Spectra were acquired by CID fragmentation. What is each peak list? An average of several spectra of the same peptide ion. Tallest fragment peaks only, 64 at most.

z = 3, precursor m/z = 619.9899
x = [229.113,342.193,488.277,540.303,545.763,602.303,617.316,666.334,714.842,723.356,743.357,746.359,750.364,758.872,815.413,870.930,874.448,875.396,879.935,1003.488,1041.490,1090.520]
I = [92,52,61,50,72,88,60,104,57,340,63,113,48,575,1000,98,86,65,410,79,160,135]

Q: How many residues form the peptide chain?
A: A total of 16 residues.

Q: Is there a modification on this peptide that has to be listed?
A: None.

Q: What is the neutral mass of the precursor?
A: With 1.00728 as the proton mass, (m/z − 1.00728) × 3 = 1856.948 Da.

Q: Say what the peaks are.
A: [(488.277, "y4"), (617.316, "y5 +E"), (746.359, "y6 +E"), (874.448, "y7 +K"), (1003.488, "y8 +E"), (1090.520, "y9 +S"), (545.763, "y9(2+)"), (602.303, "y10(2+) +L"), (666.334, "y11(2+) +Q"), (723.356, "y12(2+) +N"), (758.872, "y13(2+) +A"), (815.413, "y14(2+) +L"), (879.935, "y15(2+) +E"), (229.113, "b2 +VE"), (342.193, "b3 +L"), (750.364, "b13(2+)"), (714.842, "y12-NH3(2+)"), (870.930, "y15-H2O(2+)")]

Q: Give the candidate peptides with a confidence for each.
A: VELANQLSEKEEEIAR
Match confidence: 0.99

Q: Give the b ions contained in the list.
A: b2, b3 and b13.

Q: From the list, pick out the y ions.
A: y4, y5, y6, y7, y8, y9, y10, y11, y12, y13, y14 and y15.

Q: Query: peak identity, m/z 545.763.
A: The ion at m/z 545.763 is y9(2+), corresponding to the last 9 residues (SEKEEEIAR), charge 2+.